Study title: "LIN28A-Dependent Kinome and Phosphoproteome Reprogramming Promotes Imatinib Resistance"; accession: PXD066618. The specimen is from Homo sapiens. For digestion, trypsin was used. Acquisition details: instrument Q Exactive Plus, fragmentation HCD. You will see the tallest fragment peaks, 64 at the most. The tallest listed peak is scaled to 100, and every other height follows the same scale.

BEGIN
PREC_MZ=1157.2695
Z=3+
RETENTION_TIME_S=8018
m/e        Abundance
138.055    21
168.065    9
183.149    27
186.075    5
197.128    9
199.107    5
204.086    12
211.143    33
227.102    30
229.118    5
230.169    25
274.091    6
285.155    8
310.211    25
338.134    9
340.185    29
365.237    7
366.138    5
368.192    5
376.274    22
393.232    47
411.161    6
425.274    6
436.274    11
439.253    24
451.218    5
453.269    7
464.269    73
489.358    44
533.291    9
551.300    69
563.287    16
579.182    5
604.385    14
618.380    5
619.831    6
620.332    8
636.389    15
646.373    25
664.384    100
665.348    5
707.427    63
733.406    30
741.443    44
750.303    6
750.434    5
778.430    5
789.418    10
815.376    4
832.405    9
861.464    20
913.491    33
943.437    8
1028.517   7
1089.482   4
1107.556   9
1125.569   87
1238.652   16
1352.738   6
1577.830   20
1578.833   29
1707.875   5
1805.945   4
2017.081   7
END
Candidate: [+229.1629]-YASIC[+47.9847]QQNGIVPIVEPEILPDGDHDLK[+229.1629] (90%)
Precursor error: +0.4 ppm
Cleavages seen: 16 of 26
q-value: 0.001
Measured neutral mass: 3468.787 Da
Order taken from the database: Q7-I13, V14-E15, P16-I18, G22-D23
Ions assigned: 376.274 y1, 489.358 y2, 604.385 y3, 741.443 y4, 913.491 y6, 1028.517 y7, 1125.569 y8, 563.287 y8(2+), 1238.652 y9, 619.831 y9(2+), 1577.830 y12, 789.418 y12(2+), 1805.945 y14, 393.232 b1, 464.269 b2, 551.300 b3, 664.384 b4, 815.376 b5, 943.437 b6, 1107.556 y8-H2O, 533.291 b3-H2O, 646.373 b4-H2O, 365.237 a1, 436.274 a2, 636.389 a4, 183.149 PI-CO internal, 197.128 VP internal, 199.107 EP-CO internal, 211.143 PI internal, 227.102 EP internal, 229.118 VE internal, 285.155 NGI internal, 310.211 IVP internal, 340.185 PEI internal, 439.253 PIVE internal, 453.269 PEIL internal, 665.348 PIVEPE internal, 230.169 cleaved tag, 620.332 y9(2+) M+1, 1578.833 y12 M+1